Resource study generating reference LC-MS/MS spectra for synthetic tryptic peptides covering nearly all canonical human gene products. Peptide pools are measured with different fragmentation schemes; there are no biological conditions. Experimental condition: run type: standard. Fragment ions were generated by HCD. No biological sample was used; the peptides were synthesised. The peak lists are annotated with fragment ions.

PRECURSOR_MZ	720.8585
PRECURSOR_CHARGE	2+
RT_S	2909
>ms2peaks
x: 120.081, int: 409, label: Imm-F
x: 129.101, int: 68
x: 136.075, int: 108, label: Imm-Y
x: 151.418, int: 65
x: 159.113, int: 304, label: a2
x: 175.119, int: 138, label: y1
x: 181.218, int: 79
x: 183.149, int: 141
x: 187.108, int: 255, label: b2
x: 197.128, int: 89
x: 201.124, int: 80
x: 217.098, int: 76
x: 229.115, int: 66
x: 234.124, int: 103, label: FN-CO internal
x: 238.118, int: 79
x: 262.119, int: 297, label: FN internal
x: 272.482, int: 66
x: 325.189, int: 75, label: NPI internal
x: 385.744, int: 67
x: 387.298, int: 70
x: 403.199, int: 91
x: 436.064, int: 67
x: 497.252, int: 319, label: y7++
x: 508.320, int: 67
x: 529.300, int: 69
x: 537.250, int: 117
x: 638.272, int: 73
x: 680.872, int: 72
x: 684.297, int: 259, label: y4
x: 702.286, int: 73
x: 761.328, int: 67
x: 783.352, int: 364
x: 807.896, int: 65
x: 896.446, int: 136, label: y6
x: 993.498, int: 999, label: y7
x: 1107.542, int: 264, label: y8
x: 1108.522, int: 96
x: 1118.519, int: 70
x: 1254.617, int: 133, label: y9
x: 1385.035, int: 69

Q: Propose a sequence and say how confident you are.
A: SVFNPIVYC[+57.0215]WR [0.99]

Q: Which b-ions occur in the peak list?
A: b2.

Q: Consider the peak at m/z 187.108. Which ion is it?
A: That's b2 at m/z 187.108, in other words the first 2 residues (SV), charge 1+.

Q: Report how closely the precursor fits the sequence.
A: The mass error is +0.3 ppm, as the calculated m/z is 720.8583.